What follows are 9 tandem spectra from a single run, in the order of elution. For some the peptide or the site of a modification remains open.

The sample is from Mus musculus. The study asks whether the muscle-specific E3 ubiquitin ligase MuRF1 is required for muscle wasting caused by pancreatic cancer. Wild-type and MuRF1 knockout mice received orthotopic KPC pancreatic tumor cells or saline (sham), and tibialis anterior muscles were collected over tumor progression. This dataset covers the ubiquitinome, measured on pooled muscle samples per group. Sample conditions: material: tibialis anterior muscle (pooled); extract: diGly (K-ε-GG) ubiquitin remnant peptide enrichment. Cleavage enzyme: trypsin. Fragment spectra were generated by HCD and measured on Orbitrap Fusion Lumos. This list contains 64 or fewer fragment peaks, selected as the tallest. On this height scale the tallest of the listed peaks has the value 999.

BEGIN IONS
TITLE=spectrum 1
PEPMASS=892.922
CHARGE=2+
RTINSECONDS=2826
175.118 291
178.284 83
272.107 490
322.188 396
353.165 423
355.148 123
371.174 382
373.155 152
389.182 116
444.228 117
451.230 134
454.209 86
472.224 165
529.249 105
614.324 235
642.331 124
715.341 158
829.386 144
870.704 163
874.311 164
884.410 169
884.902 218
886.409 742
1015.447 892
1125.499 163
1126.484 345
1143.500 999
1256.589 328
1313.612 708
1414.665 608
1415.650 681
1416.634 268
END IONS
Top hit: C[Pyro-carbamidomethyl]KVTGLQEGNTYEFR (40%)
Assignments: 175.118: y1+, 272.107: b2+, 322.188: y2+, 353.165: b3-H2O+, 371.174: b3+, 444.228: a4+, 451.230: y3+, 454.209: b4-H2O+, 472.224: b4+, 529.249: b5+, 642.331: b6+, 715.341: y5+, 829.386: y6+, 884.410: p-NH3++, 886.409: y7+, 1015.447: y8+, 1125.499: y9-H2O+, 1126.484: y9-NH3+, 1143.500: y9+, 1256.589: y10+, 1313.612: y11+, 1414.665: y12+

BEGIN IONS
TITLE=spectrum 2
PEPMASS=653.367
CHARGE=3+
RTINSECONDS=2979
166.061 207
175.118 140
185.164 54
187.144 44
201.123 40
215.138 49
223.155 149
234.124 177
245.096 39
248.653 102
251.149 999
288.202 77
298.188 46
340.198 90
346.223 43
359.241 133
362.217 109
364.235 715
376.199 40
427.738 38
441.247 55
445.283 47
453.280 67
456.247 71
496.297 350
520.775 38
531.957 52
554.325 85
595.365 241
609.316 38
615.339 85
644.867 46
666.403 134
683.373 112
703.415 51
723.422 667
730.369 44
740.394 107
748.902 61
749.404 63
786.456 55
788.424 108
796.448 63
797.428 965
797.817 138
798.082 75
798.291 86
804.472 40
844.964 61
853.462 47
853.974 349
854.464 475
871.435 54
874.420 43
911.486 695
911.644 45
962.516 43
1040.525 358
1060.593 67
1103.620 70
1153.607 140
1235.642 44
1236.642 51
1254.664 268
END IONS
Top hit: IHLPK[GG]TLEGMGAVHALR isolated at M+1 (99%)
Assignments: 175.118: y1+, 187.144: TL-CO internal, 215.138: TL internal, 223.155: a2+, 248.653: y4++, 251.149: b2+, 288.202: y2+, 298.188: y5++, 340.198: PK[GG] internal, 346.223: b3-H2O+, 359.241: y3+, 362.217: y7++, 364.235: b3+, 427.738: y8++, 441.247: PK[GG]T internal, 453.280: LPK[GG] internal, 456.247: y9++, 496.297: y4+, 520.775: y10++, 531.957: y14+++, 554.325: LPK[GG]T internal, 595.365: y5+, 609.316: b10-NH3++, 615.339: y16+++, 666.403: y6+, 683.373: PK[GG]TLE internal, 723.422: y7+, 740.394: y13-NH3++, 748.902: y13++, 749.404: y13++ isotope, 786.456: b6-H2O+, 788.424: y14-H2O++, 797.428: y14++, 804.472: b6+, 844.964: y15-H2O++, 853.974: y15++, 854.464: y8+, 911.486: y9+, 1040.525: y10+, 1103.620: b9+, 1153.607: y11+, 1236.642: y12-H2O+, 1254.664: y12+

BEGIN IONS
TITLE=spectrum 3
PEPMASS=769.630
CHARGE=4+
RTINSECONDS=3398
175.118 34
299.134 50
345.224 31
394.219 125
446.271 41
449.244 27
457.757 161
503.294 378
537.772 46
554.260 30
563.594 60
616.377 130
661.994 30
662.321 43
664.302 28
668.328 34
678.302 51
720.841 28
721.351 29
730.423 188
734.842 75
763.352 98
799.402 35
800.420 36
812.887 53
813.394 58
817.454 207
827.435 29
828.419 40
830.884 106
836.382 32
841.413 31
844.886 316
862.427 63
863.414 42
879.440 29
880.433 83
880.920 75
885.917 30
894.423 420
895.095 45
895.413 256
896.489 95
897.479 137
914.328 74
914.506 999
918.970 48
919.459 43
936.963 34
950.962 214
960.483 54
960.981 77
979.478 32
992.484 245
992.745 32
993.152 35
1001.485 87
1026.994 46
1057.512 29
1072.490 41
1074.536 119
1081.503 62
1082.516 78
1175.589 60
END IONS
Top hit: KAGHPFM[Oxidation]W[Trp->Kynurenin]NEHLGYVLTC[Carbamidomethyl]PSNLGTGLR (70%); alternatively KAGHP[Oxidation]FMW[Trp->Kynurenin]NEHLGYVLTC[Carbamidomethyl]PSNLGTGLR (10%)
Assignments for the first candidate: 175.118: y1+, 299.134: PSN internal, 345.224: y3+, 394.219: b4+, 446.271: y4+, 449.244: y9-NH3++, 457.757: y9++, 503.294: y5+, 537.772: y10++, 563.594: b14+++, 616.377: y6+, 678.302: b11++, 730.423: y7+, 734.842: b12++, 763.352: b13++, 800.420: y8-NH3+, 813.394: y21+++, 817.454: y8+, 844.886: b14++, 894.423: b15++, 896.489: y9-H2O+, 897.479: y9-NH3+, 914.506: y9+, 950.962: b16++, 992.484: b17-H2O++, 1001.485: b17++, 1057.512: y10-NH3+, 1072.490: b18-H2O++, 1074.536: y10+, 1081.503: b18++, 1175.589: y11+

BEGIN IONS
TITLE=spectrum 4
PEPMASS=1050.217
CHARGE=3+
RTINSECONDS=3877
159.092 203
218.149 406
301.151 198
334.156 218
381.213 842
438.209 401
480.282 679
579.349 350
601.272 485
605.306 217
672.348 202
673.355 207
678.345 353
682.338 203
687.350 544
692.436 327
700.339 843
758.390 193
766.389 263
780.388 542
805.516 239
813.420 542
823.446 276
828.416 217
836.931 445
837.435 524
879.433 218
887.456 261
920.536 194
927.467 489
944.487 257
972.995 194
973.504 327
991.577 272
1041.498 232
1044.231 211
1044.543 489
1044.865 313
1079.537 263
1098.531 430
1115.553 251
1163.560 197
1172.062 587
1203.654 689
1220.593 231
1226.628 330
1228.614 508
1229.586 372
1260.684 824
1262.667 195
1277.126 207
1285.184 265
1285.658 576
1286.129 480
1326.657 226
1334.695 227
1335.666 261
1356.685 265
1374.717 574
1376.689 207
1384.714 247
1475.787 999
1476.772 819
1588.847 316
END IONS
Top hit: KGDHYVLNGNKFWITNGPDADILVVYAK isolated at M+1 (99%)
Assignments: 159.092: imm. W, 218.149: y2+, 301.151: b3+, 334.156: FW internal, 381.213: y3+, 438.209: b4+, 480.282: y4+, 579.349: y5+, 601.272: b5+, 605.306: b11-NH3++, 672.348: a6+, 673.355: a6+ isotope, 678.345: b12-H2O++, 682.338: b6-H2O+, 687.350: b12++, 692.436: y6+, 700.339: b6+, 780.388: b13++, 805.516: y7+, 813.420: b7+, 828.416: b14-NH3++, 836.931: b14++, 837.435: b14++ isotope, 887.456: b15++, 920.536: y8+, 927.467: b8+, 944.487: b16++, 972.995: b17++, 973.504: b17++ isotope, 991.577: y9+, 1098.531: b10+, 1163.560: b21-NH3++, 1172.062: b21++, 1203.654: y11+, 1226.628: b11+, 1228.614: b22++, 1260.684: y12+, 1356.685: b12-NH3+, 1374.717: y13+, 1475.787: y14+, 1588.847: y15+

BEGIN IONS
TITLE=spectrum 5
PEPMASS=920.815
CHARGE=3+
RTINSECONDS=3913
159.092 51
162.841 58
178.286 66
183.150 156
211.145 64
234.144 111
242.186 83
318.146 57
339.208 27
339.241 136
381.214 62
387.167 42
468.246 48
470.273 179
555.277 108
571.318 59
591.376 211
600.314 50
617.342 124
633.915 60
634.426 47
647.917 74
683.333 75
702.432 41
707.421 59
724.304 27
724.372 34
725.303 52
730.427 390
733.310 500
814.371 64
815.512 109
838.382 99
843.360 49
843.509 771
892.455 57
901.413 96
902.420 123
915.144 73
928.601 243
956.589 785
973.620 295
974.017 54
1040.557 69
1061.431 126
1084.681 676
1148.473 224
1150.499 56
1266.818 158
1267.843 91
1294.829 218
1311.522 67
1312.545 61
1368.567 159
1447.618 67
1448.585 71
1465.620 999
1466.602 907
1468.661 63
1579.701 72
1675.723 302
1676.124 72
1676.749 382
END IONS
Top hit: VRVDFIIIKPLPGYSC[Carbamidomethyl]SMQSSFSK isolated at M+1 (99%)
Assignments: 183.150: PL-CO internal, 211.145: PL internal, 234.144: y2+, 242.186: IK internal, 318.146: PGY internal, 339.241: IKP internal, 381.214: y3+, 468.246: y4+, 470.273: b4+, 555.277: y5+, 591.376: b10++, 600.314: b5-NH3+, 617.342: b5+, 647.917: b11++, 683.333: y6+, 702.432: a6+, 724.304: y13-H2O++, 730.427: b6+, 733.310: y13++, 814.371: y7+, 815.512: a7+, 838.382: y15++, 843.509: b7+, 901.413: y8+, 902.420: y16++, 928.601: a8+, 956.589: b8+, 1061.431: y9+, 1084.681: b9+, 1148.473: y10+, 1294.829: b11+, 1311.522: y11+, 1368.567: y12+, 1447.618: y13-H2O+, 1448.585: y13-NH3+, 1465.620: y13+, 1675.723: y15+

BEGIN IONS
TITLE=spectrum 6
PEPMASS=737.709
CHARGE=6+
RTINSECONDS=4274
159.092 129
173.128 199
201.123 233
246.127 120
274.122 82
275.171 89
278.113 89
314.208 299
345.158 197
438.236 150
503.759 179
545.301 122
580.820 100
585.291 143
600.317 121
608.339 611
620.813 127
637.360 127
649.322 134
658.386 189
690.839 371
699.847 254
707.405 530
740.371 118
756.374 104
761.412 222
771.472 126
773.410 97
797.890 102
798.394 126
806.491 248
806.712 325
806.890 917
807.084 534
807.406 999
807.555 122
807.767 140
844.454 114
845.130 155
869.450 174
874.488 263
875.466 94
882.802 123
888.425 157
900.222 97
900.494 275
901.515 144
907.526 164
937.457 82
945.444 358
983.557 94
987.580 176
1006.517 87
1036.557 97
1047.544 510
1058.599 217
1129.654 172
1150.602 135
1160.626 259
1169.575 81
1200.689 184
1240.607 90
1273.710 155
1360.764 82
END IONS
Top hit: AEAHFSLIHYAGTVDYNITGWLDKNKDPLNETVVGLYQK isolated at M+1 (80%); alternatively AEAHFSLIHYAGTVDYNITGWLDKN[Deamidated]KDPLNETVVGLYQK (15%)
Assignments for the first candidate: 159.092: imm. W, 173.128: SL-CO internal, 201.123: SL internal, 275.171: y2+, 278.113: YN internal, 314.208: SLI internal, 345.158: TGW internal, 438.236: y3+, 503.759: b9++, 585.291: b10++, 608.339: y5+, 620.813: b11++, 649.322: b12++, 690.839: b13-H2O++, 699.847: b13++, 707.405: y6+, 740.371: b14-H2O++, 756.374: b7+, 797.890: b15-H2O++, 798.394: b15-H2O++ isotope, 806.491: y7+, 806.890: b15++, 844.454: y22+++, 869.450: b8+, 888.425: b16++, 907.526: y8+, 945.444: b17++, 1006.517: b9+, 1036.557: y9+, 1150.602: y10+, 1169.575: b10+, 1240.607: b11+, 1360.764: y12+

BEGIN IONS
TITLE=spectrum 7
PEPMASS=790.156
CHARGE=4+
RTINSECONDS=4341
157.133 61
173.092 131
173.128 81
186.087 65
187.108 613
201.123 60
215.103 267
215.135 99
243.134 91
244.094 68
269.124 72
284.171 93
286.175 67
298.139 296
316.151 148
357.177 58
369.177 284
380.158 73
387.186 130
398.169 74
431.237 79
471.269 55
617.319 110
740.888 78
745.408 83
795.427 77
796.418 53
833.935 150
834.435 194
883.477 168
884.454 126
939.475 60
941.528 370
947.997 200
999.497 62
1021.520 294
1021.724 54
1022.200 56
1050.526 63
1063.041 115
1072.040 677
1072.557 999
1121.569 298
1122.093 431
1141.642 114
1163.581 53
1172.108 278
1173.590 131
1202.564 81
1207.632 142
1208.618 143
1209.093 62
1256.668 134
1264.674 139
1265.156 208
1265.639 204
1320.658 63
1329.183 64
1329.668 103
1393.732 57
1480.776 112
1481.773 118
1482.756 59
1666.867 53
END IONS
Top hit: DVTALENATVTFEVSVSHDTVPVKWFHK isolated at M+1 (95%)
Assignments: 173.092: TA internal, 173.128: VT-CO internal, 186.087: NA internal, 187.108: a2+, 201.123: VT internal, 215.103: b2+, 243.134: LE internal, 244.094: EN internal, 284.171: y2+, 286.175: TAL internal, 298.139: b3-H2O+, 316.151: b3+, 357.177: LEN internal, 369.177: b4-H2O+, 387.186: b4+, 431.237: y3+, 471.269: y7++, 617.319: y4+, 740.888: y12++, 745.408: y5+, 795.427: PVKWFH internal, 833.935: y14++, 834.435: y14++ isotope, 883.477: y15++, 939.475: y16-NH3++, 941.528: y7+, 947.997: y16++, 1021.520: y17++, 1063.041: y18-H2O++, 1072.040: y18++, 1121.569: y19++, 1141.642: y9+, 1163.581: y20-NH3++, 1172.108: y20++, 1207.632: y21++, 1256.668: y10+, 1264.674: y22++, 1320.658: y23-NH3++, 1329.183: y23++, 1393.732: y11+, 1480.776: y12+, 1481.773: y12+ isotope, 1666.867: y14+

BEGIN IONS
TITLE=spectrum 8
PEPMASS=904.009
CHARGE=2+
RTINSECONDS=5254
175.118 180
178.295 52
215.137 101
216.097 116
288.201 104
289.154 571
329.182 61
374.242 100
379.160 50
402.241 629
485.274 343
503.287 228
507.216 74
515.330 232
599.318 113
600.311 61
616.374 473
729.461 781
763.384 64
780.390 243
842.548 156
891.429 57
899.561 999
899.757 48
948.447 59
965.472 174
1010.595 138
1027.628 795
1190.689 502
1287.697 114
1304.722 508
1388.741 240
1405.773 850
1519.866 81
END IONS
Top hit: [Formyl]-FLITNYQGILTLNIR (80%)
Assignments: 175.118: y1+, 215.137: IT internal, 216.097: TN internal, 288.201: y2+, 289.154: b2+, 329.182: ITN internal, 374.242: a3+, 379.160: TNY internal, 402.241: b3+, 485.274: b4-H2O+, 503.287: b4+, 507.216: TNYQ internal, 515.330: y4+, 599.318: b5-H2O+, 600.311: b5-NH3+, 616.374: y5+, 729.461: y6+, 780.390: b6+, 842.548: y7+, 891.429: b7-NH3+, 899.561: y8+, 948.447: b8-NH3+, 965.472: b8+, 1010.595: y9-NH3+, 1027.628: y9+, 1190.689: y10+, 1287.697: y11-NH3+, 1304.722: y11+, 1388.741: b12-NH3+, 1405.773: b12+

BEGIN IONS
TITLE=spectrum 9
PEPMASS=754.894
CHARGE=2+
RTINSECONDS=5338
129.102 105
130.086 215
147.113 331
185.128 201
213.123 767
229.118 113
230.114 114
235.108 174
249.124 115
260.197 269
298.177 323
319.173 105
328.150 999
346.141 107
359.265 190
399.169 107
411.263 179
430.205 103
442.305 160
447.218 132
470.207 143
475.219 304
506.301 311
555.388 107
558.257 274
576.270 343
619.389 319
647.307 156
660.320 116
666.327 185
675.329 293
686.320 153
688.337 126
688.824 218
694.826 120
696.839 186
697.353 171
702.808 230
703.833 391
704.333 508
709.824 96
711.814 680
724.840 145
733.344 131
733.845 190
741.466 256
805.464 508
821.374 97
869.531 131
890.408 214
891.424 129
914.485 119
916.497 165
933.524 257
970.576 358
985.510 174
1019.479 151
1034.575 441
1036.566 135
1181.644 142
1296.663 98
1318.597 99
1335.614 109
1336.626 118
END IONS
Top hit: [Formyl]-ALDFTQWLM[Oxidation]VLK (90%)
Assignments: 129.102: y1-H2O+, 130.086: y1-NH3+, 147.113: y1+, 185.128: a2+, 213.123: b2+, 229.118: LD internal, 230.114: TQ internal, 249.124: FT internal, 260.197: y2+, 328.150: b3+, 359.265: y3+, 442.305: y4-CH4SO+, 475.219: b4+, 506.301: y4+, 555.388: y5-CH4SO+, 558.257: b5-H2O+, 576.270: b5+, 619.389: y5+, 686.320: b6-H2O+, 704.333: b6+, 741.466: y6-CH4SO+, 805.464: y6+, 869.531: y7-CH4SO+, 890.408: b7+, 916.497: y7-NH3+, 933.524: y7+, 970.576: y8-CH4SO+, 1034.575: y8+, 1181.644: y9+, 1296.663: y10+